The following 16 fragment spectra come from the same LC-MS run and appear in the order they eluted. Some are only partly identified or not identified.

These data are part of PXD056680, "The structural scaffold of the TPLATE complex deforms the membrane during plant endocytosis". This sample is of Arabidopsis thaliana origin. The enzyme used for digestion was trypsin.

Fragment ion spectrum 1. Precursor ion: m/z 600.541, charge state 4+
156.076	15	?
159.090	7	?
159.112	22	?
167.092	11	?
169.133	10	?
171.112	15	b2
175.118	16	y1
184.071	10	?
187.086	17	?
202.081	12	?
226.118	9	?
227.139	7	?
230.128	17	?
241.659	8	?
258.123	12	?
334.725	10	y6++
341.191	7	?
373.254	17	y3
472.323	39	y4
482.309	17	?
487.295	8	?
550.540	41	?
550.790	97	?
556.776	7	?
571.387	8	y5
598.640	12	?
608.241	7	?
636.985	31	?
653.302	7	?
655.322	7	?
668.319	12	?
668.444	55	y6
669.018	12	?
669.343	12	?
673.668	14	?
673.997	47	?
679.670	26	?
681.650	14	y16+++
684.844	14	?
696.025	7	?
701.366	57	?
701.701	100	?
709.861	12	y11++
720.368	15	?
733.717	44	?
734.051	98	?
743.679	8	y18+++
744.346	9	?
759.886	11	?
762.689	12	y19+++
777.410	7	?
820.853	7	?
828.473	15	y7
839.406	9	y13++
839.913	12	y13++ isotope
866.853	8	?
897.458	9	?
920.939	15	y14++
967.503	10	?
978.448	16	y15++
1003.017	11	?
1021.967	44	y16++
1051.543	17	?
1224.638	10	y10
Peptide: LGSVSDYC(cam)VH(cam)HC(cam)VC(cam)PVVVVR (55%); LGSVSDYC(cam)VHH(cam)C(cam)VC(cam)PVVVVR (15%)
Too few site-determining ions to place the modification firmly.

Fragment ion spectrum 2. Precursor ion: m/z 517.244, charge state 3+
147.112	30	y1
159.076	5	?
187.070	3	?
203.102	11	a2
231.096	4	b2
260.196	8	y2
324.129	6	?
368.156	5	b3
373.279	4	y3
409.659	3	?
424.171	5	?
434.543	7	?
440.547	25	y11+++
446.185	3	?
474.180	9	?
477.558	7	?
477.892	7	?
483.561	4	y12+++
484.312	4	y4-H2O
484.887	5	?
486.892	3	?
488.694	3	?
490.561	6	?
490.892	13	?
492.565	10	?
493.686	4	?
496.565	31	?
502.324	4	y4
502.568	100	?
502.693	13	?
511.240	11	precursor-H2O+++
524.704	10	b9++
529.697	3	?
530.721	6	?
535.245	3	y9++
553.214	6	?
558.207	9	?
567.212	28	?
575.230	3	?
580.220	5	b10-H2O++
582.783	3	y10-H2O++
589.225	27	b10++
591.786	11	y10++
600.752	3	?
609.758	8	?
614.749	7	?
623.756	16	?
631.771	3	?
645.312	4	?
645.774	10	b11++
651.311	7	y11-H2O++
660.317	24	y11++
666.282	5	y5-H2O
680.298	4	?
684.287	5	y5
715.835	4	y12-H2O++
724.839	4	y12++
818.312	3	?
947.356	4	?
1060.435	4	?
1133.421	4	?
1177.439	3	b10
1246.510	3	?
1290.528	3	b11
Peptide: TEHIQSGLEELIK and an iron(III) ion in place of three protons (+52.911 Da), position not fixed by the fragments (90%)

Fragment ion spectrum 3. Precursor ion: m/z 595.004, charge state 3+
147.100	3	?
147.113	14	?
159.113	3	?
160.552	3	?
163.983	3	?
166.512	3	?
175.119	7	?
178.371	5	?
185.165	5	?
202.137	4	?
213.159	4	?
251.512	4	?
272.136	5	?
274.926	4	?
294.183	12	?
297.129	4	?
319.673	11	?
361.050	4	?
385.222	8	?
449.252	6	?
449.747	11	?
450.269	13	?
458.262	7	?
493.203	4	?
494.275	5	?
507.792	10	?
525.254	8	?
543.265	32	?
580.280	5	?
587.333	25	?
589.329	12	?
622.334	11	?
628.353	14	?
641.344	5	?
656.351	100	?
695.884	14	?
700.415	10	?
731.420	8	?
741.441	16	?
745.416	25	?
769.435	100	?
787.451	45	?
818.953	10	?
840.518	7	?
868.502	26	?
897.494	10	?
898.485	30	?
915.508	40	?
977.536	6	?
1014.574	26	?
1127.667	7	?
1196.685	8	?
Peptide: no confident match

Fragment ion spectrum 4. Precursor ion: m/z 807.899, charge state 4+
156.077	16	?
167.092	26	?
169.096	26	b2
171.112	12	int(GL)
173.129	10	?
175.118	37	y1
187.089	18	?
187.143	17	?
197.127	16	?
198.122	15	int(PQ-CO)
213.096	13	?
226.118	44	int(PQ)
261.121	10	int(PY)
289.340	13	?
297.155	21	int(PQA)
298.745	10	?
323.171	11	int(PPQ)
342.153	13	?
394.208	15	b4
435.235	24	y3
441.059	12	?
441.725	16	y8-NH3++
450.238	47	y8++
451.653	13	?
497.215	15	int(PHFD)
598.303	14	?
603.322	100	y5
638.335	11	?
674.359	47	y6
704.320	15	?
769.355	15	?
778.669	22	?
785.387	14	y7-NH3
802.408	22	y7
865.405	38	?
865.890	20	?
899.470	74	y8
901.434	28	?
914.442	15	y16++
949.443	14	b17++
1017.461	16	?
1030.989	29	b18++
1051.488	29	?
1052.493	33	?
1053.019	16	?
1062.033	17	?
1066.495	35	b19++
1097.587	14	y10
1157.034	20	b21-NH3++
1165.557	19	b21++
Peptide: APPQPHGLYQSQPHFDPYAPTPQAPAPYR (90%)

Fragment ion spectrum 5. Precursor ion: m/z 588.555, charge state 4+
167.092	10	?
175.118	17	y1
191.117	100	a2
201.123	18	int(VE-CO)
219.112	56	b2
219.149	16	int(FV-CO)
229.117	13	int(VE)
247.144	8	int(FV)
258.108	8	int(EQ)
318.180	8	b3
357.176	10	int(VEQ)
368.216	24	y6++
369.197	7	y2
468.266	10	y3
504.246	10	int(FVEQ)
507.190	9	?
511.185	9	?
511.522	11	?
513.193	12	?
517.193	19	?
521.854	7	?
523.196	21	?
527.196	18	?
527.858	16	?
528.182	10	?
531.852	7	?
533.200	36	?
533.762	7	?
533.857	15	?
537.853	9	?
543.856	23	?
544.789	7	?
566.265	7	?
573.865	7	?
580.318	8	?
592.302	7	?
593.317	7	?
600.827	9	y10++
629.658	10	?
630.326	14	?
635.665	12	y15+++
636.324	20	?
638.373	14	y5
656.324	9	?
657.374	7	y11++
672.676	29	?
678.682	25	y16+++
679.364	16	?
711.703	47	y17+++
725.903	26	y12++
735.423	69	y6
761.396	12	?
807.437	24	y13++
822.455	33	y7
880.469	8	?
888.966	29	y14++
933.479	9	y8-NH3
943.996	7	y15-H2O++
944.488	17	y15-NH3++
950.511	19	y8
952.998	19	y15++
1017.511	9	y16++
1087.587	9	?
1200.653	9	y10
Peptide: AFVEQYYHILHQSPGLVH(cam)R (90%)

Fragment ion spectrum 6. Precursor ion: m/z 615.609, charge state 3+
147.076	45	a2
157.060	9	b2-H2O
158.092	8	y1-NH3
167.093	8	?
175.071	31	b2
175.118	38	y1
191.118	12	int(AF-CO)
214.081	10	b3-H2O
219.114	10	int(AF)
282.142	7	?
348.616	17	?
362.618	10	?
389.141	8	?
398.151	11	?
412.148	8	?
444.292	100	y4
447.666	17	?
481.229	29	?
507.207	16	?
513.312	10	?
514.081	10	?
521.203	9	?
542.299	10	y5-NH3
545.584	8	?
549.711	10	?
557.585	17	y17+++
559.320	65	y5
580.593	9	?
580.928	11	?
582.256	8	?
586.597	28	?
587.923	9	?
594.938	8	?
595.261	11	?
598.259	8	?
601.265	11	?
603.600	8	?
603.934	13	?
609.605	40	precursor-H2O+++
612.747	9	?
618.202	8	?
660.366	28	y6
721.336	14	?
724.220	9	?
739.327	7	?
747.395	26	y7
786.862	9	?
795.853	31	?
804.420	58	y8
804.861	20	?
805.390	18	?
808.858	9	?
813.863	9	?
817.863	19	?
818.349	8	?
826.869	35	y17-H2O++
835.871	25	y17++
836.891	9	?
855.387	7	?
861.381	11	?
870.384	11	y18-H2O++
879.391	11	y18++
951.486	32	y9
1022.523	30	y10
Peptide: SSGGDGPLVAFGSTDGVIR + an iron(III) ion in place of three protons (+52.911 Da) (site open) (90%)

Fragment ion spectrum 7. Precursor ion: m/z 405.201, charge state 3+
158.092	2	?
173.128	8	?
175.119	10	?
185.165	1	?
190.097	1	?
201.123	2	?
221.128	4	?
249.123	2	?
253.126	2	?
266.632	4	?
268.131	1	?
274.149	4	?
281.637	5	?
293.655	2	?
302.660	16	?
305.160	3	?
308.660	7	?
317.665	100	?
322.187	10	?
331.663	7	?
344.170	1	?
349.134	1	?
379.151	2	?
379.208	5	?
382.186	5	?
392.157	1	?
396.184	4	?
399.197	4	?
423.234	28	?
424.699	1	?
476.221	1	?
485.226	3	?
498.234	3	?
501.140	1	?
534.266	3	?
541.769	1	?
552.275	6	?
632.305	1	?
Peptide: no confident match

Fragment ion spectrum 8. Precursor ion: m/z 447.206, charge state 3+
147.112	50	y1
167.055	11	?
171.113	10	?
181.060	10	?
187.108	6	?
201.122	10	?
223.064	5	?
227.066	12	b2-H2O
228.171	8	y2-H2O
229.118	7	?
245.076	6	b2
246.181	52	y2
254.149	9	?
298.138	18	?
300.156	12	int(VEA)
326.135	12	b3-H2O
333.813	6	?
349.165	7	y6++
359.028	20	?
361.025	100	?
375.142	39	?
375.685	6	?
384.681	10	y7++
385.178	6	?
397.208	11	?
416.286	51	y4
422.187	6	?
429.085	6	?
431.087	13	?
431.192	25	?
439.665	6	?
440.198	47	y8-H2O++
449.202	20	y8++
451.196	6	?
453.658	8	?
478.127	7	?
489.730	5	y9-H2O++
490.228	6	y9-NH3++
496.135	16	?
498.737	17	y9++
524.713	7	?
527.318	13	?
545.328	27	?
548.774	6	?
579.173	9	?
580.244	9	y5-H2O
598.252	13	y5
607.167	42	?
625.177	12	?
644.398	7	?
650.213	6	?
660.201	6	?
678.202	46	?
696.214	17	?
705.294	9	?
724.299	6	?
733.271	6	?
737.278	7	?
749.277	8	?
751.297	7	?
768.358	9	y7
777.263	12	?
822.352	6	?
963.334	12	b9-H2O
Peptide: EDVVEAVEGIVK, carrying an iron(III) ion in place of three protons (+52.911 Da) at an undetermined site (90%)

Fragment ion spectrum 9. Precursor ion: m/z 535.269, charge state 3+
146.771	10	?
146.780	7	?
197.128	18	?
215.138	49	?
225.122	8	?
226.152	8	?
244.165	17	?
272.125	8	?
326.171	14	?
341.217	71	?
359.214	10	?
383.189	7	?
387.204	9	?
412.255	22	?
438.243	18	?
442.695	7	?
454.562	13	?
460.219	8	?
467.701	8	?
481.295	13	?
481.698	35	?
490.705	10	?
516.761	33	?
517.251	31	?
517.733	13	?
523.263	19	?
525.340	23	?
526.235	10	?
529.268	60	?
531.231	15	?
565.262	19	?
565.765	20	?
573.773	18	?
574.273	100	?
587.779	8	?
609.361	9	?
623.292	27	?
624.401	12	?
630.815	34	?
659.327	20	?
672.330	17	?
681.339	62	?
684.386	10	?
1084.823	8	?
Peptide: no peptide assigned

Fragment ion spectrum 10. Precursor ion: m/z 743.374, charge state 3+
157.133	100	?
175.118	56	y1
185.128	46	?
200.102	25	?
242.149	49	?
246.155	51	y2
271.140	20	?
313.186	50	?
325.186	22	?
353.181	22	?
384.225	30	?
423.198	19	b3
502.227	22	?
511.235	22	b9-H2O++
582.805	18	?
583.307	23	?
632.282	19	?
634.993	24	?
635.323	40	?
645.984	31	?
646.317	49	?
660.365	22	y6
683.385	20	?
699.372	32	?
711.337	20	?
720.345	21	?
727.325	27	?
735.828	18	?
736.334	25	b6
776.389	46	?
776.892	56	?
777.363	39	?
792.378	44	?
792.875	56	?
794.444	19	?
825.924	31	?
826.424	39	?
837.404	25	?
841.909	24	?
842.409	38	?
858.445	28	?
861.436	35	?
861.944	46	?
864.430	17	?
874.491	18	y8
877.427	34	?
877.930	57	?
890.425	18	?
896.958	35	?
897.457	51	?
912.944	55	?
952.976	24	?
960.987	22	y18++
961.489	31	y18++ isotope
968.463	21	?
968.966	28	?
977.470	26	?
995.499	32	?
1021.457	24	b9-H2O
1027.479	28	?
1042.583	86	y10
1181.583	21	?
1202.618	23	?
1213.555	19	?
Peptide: (cam)-HLDPESTTTFPATLAELTAR (25%); H(cam)LDPESTTTFPATLAELTAR (15%)
Too few site-determining ions to place the modification firmly.

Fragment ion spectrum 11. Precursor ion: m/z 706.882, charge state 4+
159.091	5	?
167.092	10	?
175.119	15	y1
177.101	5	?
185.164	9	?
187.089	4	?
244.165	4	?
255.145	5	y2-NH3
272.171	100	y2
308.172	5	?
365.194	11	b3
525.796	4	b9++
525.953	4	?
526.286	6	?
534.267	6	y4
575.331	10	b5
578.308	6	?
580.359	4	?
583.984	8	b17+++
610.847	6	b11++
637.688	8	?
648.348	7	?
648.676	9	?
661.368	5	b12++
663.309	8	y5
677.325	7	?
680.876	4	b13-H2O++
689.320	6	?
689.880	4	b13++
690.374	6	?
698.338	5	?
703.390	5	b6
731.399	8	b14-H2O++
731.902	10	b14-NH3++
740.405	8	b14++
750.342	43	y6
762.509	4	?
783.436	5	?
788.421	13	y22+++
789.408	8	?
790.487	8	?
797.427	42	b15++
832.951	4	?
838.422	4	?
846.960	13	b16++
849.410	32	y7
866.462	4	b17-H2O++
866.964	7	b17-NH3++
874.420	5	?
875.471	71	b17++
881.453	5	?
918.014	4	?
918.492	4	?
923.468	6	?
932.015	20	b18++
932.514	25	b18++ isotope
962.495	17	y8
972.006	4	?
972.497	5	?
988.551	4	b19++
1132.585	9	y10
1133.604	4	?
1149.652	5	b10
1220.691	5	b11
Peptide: VAH(cam)PLQPHLVATGTNVGIIVSEFDPR (60%)

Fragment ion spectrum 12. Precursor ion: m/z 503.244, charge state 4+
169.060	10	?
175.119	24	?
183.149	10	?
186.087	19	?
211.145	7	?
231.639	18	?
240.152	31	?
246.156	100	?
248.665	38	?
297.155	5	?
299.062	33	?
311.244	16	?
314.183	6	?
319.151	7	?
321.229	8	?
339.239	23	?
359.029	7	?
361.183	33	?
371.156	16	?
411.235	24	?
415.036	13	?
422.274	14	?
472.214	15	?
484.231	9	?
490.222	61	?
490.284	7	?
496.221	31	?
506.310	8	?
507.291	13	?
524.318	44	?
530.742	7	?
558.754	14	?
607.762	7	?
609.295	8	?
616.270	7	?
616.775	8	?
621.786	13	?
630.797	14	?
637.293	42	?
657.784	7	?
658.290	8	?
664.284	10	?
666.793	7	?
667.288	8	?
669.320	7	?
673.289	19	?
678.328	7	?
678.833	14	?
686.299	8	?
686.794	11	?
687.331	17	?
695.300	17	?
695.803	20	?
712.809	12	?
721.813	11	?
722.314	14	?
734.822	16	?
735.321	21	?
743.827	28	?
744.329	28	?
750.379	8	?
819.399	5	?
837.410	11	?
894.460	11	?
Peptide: no reliable match

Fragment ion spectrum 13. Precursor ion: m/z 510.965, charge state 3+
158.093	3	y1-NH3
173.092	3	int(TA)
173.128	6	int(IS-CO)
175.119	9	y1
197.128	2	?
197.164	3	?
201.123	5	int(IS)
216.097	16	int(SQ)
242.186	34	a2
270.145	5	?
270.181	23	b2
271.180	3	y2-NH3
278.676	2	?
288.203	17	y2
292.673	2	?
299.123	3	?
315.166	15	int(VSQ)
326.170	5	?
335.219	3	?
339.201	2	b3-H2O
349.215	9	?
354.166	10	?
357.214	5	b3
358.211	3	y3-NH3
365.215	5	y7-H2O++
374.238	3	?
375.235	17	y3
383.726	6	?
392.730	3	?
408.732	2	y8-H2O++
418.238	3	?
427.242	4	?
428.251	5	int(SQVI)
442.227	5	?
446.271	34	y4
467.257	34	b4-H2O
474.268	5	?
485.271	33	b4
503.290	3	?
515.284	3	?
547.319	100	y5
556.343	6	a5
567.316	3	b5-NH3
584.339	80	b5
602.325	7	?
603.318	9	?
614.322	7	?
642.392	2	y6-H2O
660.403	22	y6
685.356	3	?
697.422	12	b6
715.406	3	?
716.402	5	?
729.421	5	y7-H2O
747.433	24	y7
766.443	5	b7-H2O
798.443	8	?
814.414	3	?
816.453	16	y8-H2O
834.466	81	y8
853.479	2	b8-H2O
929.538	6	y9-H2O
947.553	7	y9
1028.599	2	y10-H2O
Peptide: (cam)-LVSQVISSLTASLR (70%)

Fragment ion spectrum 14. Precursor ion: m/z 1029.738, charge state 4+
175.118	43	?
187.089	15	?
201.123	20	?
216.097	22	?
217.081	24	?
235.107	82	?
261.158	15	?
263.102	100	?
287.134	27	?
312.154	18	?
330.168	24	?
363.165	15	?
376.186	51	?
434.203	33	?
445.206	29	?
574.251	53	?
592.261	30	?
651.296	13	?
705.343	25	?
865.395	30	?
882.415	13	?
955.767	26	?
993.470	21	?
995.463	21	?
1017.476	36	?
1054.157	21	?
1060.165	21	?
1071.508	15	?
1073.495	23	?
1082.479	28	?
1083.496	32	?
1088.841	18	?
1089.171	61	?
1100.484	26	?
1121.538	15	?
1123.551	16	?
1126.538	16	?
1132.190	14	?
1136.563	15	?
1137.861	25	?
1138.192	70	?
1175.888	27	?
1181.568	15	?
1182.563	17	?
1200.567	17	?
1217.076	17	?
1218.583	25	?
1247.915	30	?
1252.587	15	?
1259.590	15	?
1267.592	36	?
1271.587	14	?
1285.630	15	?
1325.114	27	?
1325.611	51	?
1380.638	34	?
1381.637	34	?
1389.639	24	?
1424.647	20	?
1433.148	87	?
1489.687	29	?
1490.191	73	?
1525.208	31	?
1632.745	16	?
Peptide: no peptide assigned

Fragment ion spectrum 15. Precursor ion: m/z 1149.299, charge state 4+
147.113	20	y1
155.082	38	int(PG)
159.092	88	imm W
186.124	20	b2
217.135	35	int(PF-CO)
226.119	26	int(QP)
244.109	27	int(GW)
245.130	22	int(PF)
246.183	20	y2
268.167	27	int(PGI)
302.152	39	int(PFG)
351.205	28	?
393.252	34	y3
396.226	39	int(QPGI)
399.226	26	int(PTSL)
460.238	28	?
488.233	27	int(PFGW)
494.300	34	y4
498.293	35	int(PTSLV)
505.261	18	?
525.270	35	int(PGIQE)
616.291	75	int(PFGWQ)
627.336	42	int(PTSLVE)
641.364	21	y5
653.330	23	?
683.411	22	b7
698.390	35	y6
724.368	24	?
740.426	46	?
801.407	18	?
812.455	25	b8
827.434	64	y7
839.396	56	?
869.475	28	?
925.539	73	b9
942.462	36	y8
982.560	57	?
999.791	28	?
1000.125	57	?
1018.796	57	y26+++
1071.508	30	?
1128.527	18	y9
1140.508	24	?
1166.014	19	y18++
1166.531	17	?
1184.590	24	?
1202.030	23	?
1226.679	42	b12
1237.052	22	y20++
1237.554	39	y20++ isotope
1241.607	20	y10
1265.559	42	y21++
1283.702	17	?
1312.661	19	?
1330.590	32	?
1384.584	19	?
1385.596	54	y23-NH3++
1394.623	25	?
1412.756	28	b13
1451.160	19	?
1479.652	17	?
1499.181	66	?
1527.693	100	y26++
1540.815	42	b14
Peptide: GKPTSLVELPFGWQPGIQEGAADWDEDWDKLE(cam)DEGFTFVK (20%); GKPTSLVELPFGWQPGIQEGAADWDE(cam)DWDKLEDEGFTFVK (20%); GKPTSLVELPFGWQPGIQEGAAD(cam)WDEDWDKLEDEGFTFVK (5%); GKPTSLVELPFGWQPGIQEGAADWD(cam)EDWDKLEDEGFTFVK (5%)
Too few site-determining ions to place the modification firmly.

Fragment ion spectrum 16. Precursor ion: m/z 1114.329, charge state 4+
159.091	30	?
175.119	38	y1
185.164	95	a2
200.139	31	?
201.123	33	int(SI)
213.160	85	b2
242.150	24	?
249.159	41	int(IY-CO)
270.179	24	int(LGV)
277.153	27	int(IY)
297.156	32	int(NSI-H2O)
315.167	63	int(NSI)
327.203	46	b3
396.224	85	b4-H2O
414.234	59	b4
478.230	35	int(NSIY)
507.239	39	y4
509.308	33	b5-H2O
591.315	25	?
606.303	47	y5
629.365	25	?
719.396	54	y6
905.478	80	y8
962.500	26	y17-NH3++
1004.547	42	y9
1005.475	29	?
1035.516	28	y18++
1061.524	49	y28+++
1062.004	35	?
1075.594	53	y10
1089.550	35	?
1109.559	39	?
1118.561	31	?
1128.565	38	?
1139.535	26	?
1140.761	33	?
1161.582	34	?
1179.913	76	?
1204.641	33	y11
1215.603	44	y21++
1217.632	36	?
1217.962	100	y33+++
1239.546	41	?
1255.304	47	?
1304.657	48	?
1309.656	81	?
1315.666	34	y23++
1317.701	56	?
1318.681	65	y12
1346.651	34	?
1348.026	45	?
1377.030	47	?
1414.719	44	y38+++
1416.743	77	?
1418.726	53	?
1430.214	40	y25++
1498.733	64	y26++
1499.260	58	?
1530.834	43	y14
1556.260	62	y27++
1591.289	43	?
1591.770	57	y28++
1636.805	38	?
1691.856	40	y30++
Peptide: LVNSIYILGVTVADHDNSINVFEC(cam)IHIVNQ(deam)AVSVIVTAC(cam)R (85%); LVNSIYILGVTVADHDNSINVFEC(cam)IHIVN(deam)QAVSVIVTAC(cam)R (10%)
Too few site-determining ions to place the modification firmly.